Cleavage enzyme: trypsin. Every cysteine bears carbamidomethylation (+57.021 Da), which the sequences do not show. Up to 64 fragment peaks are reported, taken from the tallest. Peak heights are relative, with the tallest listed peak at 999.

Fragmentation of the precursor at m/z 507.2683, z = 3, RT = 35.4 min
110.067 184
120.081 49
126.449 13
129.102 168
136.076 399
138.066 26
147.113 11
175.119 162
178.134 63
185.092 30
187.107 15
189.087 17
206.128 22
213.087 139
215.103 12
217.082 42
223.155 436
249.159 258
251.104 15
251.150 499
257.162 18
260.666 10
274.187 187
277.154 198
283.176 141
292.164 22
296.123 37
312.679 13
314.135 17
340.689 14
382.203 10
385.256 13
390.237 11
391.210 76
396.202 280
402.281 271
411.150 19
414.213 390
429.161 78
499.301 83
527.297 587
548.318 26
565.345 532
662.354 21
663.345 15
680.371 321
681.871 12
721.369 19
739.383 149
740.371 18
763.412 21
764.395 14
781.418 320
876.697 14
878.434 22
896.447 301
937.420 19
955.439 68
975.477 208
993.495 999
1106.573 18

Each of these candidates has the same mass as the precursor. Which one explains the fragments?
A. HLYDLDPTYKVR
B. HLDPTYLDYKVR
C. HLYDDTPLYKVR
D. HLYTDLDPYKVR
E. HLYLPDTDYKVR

Select E (HLYLPDTDYKVR). The number of matched b and y ions is 9 for A, 9 for B, 9 for C, 9 for D and 17 for E.

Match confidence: near certain
Fragment matches: 993.495 y8 | 527.297 b4 | 565.345 y4 | 251.150 b2 | 223.155 a2 | 136.076 Imm-Y | 414.213 b3 | 680.371 y5 | 781.418 y6 | 896.447 y7 | 396.202 b3-H2O | 402.281 y3 | 249.159 internal LY-CO | 277.154 internal LY | 274.187 y2 | 175.119 y1 | 739.383 b6 | 283.176 y4++ | 213.087 internal PD | 499.301 a4 | 429.161 internal PDTD | 391.210 y6++ | 217.082 internal DT | 296.123 internal PDT-H2O | 185.092 internal PD-CO | 548.318 y4-NH3 | 292.164 internal YK | 878.434 y7-H2O | 662.354 y5-H2O | 763.412 y6-H2O | 721.369 b6-H2O | 1106.573 y9 | 257.162 y2-NH3 | 189.087 internal DT-CO | 314.135 internal PDT | 663.345 y5-NH3 | 340.689 y5++ | 764.395 y6-NH3 | 385.256 y3-NH3 | 312.679 b5++ | 390.237 internal LYL | 382.203 y6-H2O++